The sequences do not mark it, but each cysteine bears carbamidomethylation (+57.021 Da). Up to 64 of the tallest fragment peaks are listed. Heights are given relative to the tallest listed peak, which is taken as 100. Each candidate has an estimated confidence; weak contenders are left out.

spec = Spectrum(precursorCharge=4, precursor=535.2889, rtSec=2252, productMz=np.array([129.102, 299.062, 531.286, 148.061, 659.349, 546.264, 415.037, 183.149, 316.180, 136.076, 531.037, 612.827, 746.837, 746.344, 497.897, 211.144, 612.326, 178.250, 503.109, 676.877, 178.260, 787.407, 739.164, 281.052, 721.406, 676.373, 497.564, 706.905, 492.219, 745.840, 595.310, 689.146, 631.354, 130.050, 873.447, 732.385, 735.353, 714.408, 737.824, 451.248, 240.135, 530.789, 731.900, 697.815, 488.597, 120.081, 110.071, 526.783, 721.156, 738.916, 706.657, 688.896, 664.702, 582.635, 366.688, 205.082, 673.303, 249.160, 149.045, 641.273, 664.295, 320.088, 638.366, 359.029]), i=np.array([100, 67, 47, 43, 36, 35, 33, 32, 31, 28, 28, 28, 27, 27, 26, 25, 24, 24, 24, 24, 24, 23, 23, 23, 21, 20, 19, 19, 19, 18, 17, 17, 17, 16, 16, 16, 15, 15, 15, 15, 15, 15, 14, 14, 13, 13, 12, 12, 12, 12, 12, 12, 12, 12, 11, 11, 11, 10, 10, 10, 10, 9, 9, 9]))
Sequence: SSRQSIQKYIKSHYKVGE, 99%
Modifications: none
Formula: C94H152N28O29
Intensity explained: 33%
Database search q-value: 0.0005
Protein: Histone H1.0 (H1-0, P07305)
Residues: 45-62
Taxon: Homo sapiens
Neutral mass: 2137.126 Da
Annotated peaks: {"imm. H": 110.071, "y1-H2O": 130.050, "imm. Y": 136.076, "y1": 148.061, "y2": 205.082, "y6++": 366.688, "y11+++": 451.248, "y9++": 530.789, "precursor-NH3++++": 531.037, "precursor-NH3++++ isotope": 531.286, "b5": 546.264, "y5": 595.310, "y10++": 612.326, "y10++ isotope": 612.827, "a6": 631.354, "b6": 659.349, "y11++": 676.373, "y11++ isotope": 676.877, "b7": 787.407}

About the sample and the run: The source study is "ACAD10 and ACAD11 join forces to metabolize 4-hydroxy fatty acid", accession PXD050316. Species of origin: Homo sapiens. Sample conditions: material: cell lysate affinity pull-down; extract: anti-HA pull-down. The sample was digested using Glu-C. Instrument: Orbitrap Fusion Lumos (fragmentation by HCD).